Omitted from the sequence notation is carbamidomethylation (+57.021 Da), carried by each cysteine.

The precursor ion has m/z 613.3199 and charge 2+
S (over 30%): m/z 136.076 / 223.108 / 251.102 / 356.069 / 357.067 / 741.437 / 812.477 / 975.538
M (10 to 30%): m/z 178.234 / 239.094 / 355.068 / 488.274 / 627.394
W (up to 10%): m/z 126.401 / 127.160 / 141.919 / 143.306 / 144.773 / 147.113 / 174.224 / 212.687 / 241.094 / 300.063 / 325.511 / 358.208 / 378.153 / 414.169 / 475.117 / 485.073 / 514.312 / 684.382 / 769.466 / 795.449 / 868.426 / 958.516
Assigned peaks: imm Y at 136.076, y1 at 147.113, a2 at 223.108, b2 at 251.102, y3 at 358.208, b3 at 414.169, y8++ at 488.274, y4 at 514.312, y5 at 627.394, y6 at 741.437, y7-NH3 at 795.449, y7 at 812.477, b7 at 868.426, y8-NH3 at 958.516, y8 at 975.538
Leading candidate: SYYANLRPNK (almost certain)
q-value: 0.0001

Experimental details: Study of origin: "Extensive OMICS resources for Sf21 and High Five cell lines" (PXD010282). Species listed for the study: Spodoptera frugiperda and Trichoplusia ni. Sample details: strain: High Five; material: cells; extract: tryptic peptides, high pH reversed-phase prefractionated; method: MaxQuant Andromeda peak list, HCD FTMS. Digest: trypsin. Multiply charged fragments may be listed at their singly charged m/z, since the data were charge-deconvoluted.